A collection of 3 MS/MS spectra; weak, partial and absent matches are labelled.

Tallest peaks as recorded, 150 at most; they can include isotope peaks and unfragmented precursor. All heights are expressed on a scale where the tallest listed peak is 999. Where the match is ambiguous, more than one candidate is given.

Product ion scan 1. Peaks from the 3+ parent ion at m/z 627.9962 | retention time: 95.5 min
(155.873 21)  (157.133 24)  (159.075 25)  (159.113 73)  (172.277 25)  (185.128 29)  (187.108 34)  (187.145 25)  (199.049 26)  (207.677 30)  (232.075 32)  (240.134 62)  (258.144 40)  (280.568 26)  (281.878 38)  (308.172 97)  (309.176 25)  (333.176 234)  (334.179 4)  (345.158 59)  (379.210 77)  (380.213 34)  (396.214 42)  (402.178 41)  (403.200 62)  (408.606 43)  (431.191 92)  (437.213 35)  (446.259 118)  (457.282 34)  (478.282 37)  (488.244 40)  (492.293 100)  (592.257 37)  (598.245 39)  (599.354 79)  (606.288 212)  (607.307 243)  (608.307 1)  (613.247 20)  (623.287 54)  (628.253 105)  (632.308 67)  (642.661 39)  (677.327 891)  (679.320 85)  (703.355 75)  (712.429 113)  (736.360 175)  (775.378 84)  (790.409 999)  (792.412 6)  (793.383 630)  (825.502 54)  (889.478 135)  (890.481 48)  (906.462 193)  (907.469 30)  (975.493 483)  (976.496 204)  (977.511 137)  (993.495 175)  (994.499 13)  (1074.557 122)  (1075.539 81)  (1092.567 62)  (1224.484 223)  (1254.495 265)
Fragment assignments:
internal-AL-CO: 157.133
internal-SV-CO: 159.113
internal-AL: 185.128
internal-SV: 187.108
internal-AC[Carbamidomethyl]: 232.075
y2-H2O: 258.144
b3: 308.172
b3 iso1: 309.176
y3: 333.176
y3 iso1: 334.179
internal-IAC[Carbamidomethyl]: 345.158
b4: 379.210
b4 iso1: 380.213
internal-AC[Carbamidomethyl]IG: 402.178
internal-HALD: 437.213
y4: 446.259
b10-H2O^2: 488.244
b5: 492.293
y5: 606.288
y6: 677.327
b7: 736.360
b8-H2O: 775.378
y7: 790.409
b8: 793.383
y8: 889.478
y8 iso1: 890.481
b9: 906.462
b9 iso1: 907.469
b10-H2O: 975.493
b10-H2O iso1: 976.496
b10: 993.495
b10 iso1: 994.499
b11-H2O: 1074.557
b11-NH3: 1075.539
b11: 1092.567
Candidates, best first: {"VAHALDQ[Deamidated]GLSVIAC[Carbamidomethyl]IGEK": "99%"}

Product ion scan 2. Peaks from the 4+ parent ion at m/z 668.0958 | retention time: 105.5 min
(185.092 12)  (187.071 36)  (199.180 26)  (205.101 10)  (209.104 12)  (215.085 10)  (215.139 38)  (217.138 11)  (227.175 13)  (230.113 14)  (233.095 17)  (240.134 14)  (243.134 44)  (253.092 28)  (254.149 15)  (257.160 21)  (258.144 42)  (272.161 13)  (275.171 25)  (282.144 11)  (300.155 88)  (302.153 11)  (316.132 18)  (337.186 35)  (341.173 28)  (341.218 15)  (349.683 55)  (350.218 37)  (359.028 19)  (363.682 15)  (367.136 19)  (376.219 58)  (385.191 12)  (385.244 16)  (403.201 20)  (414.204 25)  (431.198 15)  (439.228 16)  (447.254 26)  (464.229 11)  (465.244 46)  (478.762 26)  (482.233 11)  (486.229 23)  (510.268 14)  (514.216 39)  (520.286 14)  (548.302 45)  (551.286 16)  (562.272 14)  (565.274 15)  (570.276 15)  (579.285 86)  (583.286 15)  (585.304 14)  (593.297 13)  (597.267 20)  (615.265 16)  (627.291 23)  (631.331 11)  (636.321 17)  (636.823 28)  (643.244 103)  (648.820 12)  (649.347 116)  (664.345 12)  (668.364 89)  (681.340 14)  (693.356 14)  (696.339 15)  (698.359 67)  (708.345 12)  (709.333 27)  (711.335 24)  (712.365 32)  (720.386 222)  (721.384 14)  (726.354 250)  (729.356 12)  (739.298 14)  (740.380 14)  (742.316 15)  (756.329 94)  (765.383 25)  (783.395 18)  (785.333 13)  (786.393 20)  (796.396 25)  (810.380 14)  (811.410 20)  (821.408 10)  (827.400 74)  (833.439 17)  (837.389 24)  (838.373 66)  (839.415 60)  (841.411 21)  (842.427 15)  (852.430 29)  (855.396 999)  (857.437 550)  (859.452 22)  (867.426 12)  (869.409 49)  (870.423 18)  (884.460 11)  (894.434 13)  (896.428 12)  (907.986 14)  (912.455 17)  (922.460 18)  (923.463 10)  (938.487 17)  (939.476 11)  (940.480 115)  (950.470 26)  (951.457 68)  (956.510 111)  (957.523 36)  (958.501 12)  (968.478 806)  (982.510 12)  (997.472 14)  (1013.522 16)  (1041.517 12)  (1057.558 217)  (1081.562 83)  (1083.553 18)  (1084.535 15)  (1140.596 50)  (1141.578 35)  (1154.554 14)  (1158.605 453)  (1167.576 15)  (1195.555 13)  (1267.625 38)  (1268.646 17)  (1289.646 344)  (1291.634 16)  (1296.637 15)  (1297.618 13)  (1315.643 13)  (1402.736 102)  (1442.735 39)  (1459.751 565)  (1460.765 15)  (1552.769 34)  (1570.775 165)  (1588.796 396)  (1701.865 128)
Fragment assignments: nothing assigned
Candidates, best first: unassigned

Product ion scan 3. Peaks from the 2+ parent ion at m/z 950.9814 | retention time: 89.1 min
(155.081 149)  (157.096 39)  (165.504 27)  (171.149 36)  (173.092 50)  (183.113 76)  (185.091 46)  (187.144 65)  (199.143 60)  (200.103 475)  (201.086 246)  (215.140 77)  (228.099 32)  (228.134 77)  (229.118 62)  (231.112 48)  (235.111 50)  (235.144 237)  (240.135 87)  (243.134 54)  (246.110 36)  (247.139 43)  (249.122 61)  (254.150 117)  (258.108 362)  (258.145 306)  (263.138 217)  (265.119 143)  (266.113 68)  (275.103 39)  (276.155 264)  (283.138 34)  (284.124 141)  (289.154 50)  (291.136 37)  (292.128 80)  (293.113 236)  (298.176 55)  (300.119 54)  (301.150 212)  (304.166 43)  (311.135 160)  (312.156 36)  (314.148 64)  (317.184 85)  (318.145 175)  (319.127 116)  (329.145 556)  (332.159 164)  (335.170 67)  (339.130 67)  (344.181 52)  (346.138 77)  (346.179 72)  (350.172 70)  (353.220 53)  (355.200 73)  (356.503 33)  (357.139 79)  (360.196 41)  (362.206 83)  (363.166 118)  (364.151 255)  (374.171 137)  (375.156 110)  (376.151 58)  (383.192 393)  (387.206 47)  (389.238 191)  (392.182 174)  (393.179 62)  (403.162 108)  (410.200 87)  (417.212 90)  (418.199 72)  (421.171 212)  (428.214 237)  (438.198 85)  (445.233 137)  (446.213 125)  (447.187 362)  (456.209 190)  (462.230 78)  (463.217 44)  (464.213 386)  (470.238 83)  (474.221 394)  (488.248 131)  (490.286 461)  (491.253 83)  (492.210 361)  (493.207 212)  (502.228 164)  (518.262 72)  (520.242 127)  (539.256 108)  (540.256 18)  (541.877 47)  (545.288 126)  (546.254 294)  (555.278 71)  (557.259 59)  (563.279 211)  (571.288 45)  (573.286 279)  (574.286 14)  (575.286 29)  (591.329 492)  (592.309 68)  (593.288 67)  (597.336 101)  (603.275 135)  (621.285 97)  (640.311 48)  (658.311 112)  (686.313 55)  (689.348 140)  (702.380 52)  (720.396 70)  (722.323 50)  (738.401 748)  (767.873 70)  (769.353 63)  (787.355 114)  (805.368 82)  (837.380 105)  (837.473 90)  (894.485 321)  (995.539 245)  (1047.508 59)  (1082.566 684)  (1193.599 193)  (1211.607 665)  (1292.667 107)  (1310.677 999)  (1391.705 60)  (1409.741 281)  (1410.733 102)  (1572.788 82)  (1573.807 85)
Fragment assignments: nothing assigned
Candidates, best first: no peptide assigned

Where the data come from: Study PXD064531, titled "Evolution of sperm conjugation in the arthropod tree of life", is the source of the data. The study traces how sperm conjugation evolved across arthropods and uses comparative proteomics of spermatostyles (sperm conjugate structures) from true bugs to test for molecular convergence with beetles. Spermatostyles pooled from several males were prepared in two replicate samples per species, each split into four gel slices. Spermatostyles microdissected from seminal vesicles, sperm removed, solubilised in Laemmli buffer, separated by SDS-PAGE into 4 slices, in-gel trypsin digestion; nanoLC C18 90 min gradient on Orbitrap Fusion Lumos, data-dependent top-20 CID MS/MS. The digesting enzyme was trypsin. Acquired on Orbitrap Fusion Lumos.